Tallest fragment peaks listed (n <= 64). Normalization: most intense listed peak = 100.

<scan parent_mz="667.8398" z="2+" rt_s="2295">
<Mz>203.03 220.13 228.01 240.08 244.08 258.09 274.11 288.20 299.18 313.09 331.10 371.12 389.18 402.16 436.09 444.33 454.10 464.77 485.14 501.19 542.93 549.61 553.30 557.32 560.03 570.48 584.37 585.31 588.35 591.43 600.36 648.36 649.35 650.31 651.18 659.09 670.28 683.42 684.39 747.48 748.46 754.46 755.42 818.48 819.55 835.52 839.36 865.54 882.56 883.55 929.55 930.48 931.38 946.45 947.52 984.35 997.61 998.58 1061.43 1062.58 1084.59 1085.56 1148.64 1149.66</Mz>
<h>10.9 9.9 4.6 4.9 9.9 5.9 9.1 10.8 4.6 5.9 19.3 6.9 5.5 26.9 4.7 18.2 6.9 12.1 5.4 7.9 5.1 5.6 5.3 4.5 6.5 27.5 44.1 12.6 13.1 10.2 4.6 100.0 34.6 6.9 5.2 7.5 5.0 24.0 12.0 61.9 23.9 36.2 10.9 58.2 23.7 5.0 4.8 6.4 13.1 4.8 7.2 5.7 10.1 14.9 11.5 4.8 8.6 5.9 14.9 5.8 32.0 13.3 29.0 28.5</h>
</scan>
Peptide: SVSDQAVGM[+15.9949]GVIR, probability 99%
Molecular formula: C54H95N17O20S | Calculated monoisotopic mass: 1333.6660 Da | Mass error: -0.7 ppm | Explained intensity: 49% | Backbone bonds with an ion: 9 of 12 | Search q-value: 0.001 | Precursor neutral mass: 1333.665 Da | Residues whose order the peaks leave open: S1-V2, G10-V11, I12-R13
Peak labels: 288.20 y2, 444.33 y4, 591.43 y5, 648.36 y6, 747.48 y7, 818.48 y8, 946.45 y9, 1061.43 y10, 1148.64 y11, 274.11 b3, 389.18 b4, 588.35 b6, 929.55 y9-NH3, 371.12 b4-H2O, 670.28 b7-NH3, 931.38 b10-NH3, 649.35 y6 iso1, 748.46 y7 iso1, 819.55 y8 iso1, 947.52 y9 iso1, 1062.58 y10 iso1

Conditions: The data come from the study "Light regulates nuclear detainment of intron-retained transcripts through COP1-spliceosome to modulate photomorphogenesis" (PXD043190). Sample: Arabidopsis thaliana. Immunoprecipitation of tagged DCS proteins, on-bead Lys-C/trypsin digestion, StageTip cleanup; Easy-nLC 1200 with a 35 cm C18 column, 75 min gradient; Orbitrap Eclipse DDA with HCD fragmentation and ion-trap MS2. Sample conditions: genotype: DCS6 overexpression (YFP tag); treatment: immunoprecipitation bait DCS6 (YFP tag). Digestion: trypsin. The fragments were produced by HCD. Expect fragment mass errors of up to 0.5 m/z.